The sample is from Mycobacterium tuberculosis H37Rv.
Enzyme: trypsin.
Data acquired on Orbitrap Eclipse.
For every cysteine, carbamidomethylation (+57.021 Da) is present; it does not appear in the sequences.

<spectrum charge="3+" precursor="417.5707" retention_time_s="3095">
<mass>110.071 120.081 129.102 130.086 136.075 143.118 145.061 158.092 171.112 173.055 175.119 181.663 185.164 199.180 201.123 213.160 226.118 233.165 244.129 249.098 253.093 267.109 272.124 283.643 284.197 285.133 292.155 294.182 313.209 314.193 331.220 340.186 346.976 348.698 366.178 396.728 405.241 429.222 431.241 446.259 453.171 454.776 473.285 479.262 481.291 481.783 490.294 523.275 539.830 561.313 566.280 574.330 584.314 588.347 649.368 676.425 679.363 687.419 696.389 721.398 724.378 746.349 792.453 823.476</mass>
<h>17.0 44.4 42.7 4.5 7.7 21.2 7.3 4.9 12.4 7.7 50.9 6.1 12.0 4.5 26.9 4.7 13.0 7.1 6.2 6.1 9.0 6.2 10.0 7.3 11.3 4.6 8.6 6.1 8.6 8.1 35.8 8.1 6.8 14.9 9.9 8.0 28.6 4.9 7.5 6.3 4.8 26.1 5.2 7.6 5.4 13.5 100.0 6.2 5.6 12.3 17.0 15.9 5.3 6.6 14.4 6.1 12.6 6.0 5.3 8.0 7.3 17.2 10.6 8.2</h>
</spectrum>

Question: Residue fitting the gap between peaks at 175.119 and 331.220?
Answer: A gap of 156.101 fits arginine (R), residue mass 156.101.

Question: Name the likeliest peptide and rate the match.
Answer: DGVAVILHDRR [99%]

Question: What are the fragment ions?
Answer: y1 at 175.119, y2 at 331.220, y4++ at 292.155, y5 at 696.389, y5++ at 348.698, y6++ at 405.241, y7++ at 454.776, y8++ at 490.294, y9++ at 539.830, b2 at 173.055, b3 at 272.124, y1-NH3 at 158.092, y2-H2O at 313.209, y2-NH3 at 314.193, y3-NH3 at 429.222, y4-NH3 at 566.280, y4-NH3++ at 283.643, y5-NH3 at 679.363, y5-NH3++ at 340.186, y6-NH3 at 792.453, y6-NH3++ at 396.728, y7-NH3++ at 446.259, y8-H2O++ at 481.291, y8-NH3++ at 481.783, a2 at 145.061, a3 at 244.129, int VA-CO at 143.118, int VA at 171.112, int VI-CO at 185.164, int VI at 213.160, int HD at 253.093, int AVI at 284.197, int LHD at 366.178, int ILHD at 479.262, Imm-H at 110.071